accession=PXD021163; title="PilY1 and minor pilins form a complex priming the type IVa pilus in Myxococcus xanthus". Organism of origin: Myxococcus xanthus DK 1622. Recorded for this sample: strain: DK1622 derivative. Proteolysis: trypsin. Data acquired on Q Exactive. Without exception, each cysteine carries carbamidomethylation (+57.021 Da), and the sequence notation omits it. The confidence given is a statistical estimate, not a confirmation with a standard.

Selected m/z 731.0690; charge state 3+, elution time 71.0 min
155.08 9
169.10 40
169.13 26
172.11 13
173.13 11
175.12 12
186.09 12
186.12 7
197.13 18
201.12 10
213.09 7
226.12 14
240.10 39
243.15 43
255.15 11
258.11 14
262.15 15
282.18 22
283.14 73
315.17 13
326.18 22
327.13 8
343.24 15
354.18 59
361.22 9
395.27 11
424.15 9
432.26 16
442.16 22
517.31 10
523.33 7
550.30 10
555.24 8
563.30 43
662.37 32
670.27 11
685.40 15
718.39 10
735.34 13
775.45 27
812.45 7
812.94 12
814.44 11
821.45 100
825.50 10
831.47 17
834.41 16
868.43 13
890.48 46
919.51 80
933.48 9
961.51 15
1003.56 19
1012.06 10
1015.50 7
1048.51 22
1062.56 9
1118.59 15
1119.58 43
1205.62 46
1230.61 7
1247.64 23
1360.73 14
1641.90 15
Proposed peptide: APGQPVPALLQGTFEGREPVK
Estimated probability: 99%
Mods: none
Chemical formula: C99H159N27O29
Theoretical neutral mass: 2190.1797 Da
Precursor mass error: +2.5 ppm
Matched intensity: 50%
Backbone bonds with an ion: 13 of 20
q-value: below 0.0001
Species: Myxococcus xanthus
Neutral mass: 2190.185 Da
Order not shown by the fragments: A1-P2, P5-V6, P7-A8, G16-E18, P19-K21
Peak assignments:
155.08 9 ?
169.10 40 b2+
169.13 26 ?
172.11 13 ?
173.13 11 ?
175.12 12 ?
186.09 12 ?
186.12 7 ?
197.13 18 ?
201.12 10 ?
213.09 7 ?
226.12 14 b3+
240.10 39 ?
243.15 43 ?
255.15 11 ?
258.11 14 ?
262.15 15 ?
282.18 22 int. PAL
283.14 73 int. PGQ
315.17 13 ?
326.18 22 a4+
327.13 8 ?
343.24 15 y3+
354.18 59 b4+
361.22 9 ?
395.27 11 int. PALL
424.15 9 ?
432.26 16 ?
442.16 22 ?
517.31 10 ?
523.33 7 int. PALLQ
550.30 10 b6+
555.24 8 ?
563.30 43 ?
662.37 32 ?
670.27 11 ?
685.40 15 y6+
718.39 10 b8+
735.34 13 ?
775.45 27 ?
812.45 7 y15-H2O++
812.94 12 y15-NH3++
814.44 11 y7+
821.45 100 y15++
825.50 10 ?
831.47 17 b9+
834.41 16 ?
868.43 13 ?
890.48 46 ?
919.51 80 y17++
933.48 9 ?
961.51 15 y8+
1003.56 19 ?
1012.06 10 y19++
1015.50 7 ?
1048.51 22 ?
1062.56 9 y9+
1118.59 15 ?
1119.58 43 y10+
1205.62 46 ?
1230.61 7 y11-NH3+
1247.64 23 y11+
1360.73 14 y12+
1641.90 15 y15+
Likely also present: EQSDLDLVMAVSR, charge 2, m/z 731.86; its peaks: 175.12 is y1+; 258.11 is b2+; 262.15 is y2+; 361.22 is y3+; 432.26 is y4+; 563.30 is y5+; 662.37 is y6+; 775.45 is y7+; 890.48 is y8+; 1003.56 is y9+; 1118.59 is y10+; 1205.62 is y11+